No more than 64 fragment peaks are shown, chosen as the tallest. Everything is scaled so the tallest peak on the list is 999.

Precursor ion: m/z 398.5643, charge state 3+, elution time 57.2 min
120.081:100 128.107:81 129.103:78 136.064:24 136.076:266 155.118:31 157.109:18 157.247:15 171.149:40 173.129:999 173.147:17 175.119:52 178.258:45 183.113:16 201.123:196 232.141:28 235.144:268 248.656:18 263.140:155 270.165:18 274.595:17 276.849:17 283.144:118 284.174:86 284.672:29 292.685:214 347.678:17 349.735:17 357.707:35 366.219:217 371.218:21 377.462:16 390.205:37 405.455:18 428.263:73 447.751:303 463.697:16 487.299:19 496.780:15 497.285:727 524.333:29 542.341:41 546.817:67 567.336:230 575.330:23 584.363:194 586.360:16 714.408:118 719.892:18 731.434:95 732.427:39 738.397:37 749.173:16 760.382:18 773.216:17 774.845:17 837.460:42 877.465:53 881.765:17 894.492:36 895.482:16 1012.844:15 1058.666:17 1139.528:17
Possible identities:
1. TVVYFPVRGR - firm
PTMs: none | Calculated mass: 1192.6717 Da | Explained intensity: 79% | Bonds covered: 7 of 9 | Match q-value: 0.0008 | Protein: Glutathione S-transferase P (GSTP1, P09211) | Residues: 5-14 | Taxon: Homo sapiens | Measured neutral mass: 1192.671 Da
Peak identities:
120.081 100 immonium F
128.107 81 ?
129.103 78 ?
136.064 24 ?
136.076 266 immonium Y
155.118 31 ?
157.109 18 y1-18
157.247 15 ?
171.149 40 ?
173.129 999 a2
173.147 17 ?
175.119 52 y1
178.258 45 ?
183.113 16 b2-18
201.123 196 b2
232.141 28 y2
235.144 268 internal-VY-28
248.656 18 ?
263.140 155 internal-VY
270.165 18 ?
274.595 17 ?
276.849 17 ?
283.144 118 ?
284.174 86 y5-17^2
284.672 29 ?
292.685 214 y5^2
347.678 17 ?
349.735 17 ?
357.707 35 y6-17^2
366.219 217 y6^2
371.218 21 y3-17
377.462 16 ?
390.205 37 ?
405.455 18 ?
428.263 73 ?
447.751 303 y7^2
463.697 16 ?
487.299 19 ?
496.780 15 ?
497.285 727 y8^2
524.333 29 ?
542.341 41 ?
546.817 67 y9^2
567.336 230 y5-17
575.330 23 ?
584.363 194 y5
586.360 16 ?
714.408 118 y6-17
719.892 18 ?
731.434 95 y6
732.427 39 ?
738.397 37 ?
749.173 16 ?
760.382 18 ?
773.216 17 ?
774.845 17 ?
837.460 42 ?
877.465 53 y7-17
881.765 17 ?
894.492 36 y7
895.482 16 ?
1012.844 15 ?
1058.666 17 ?
1139.528 17 ?

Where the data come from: organism=Homo sapiens. Sample details: clinical group: acute myeloid leukemia; extract: HLA-bound peptides (immunoprecipitation). No protease was added before measurement. Peptides were fragmented with HCD.